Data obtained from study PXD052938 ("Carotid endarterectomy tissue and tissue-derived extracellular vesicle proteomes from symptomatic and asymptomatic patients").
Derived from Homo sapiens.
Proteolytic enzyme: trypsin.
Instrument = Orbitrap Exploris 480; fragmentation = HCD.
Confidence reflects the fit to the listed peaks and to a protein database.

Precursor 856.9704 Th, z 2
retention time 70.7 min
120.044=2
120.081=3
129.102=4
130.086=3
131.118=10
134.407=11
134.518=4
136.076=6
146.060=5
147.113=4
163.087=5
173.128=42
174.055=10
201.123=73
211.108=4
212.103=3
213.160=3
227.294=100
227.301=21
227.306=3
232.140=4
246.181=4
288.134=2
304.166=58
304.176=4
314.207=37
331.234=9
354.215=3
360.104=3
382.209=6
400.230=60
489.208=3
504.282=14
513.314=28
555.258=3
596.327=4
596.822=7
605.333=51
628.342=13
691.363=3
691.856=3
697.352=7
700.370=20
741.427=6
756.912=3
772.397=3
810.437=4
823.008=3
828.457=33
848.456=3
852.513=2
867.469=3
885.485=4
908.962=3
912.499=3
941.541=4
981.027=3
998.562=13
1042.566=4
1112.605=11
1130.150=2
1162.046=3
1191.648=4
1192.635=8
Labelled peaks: a2 at 173.128, b2 at 201.123, int. PN at 212.103, int. VL at 213.160, y2 at 232.140, int. W(kyn)P at 288.134, int. LW(kyn) at 304.166, b3 at 314.207, int. PNGL at 382.209, y4 at 400.230, b4 at 504.282, y5 at 513.314, y12-H2O 2+ at 596.327, y12-NH3 2+ at 596.822, y12 2+ at 605.333, y6 at 628.342, y13-H2O 2+ at 691.363, y13-NH3 2+ at 691.856, y13 2+ at 700.370, y7 at 741.427, y14 2+ at 756.912, b7 at 772.397, y8 at 828.457, p-NH3 2+ at 848.456, b8-H2O at 867.469, b8 at 885.485, y9 at 941.541, y10 at 998.562, y11 at 1112.605, y12-H2O at 1191.648, y12-NH3 at 1192.635
Proposed peptide: TVLW(kyn)PNGLSLDIPAGR
Est. probability: 90%
Other contenders: n/a
PTMs: oxidation to kynurenine on W4 | Monoisotopic mass: 1711.9257 Da | Backbone bonds with an ion: 12 of 15 | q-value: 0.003 | Protein match: Prolow-density lipoprotein receptor-related protein 1 (LRP1, Q07954) | Position in protein: 697-712 | Measured neutral mass: 1711.926 Da | Residues whose order the peaks leave open: T1-V2, P13-A14, G15-R16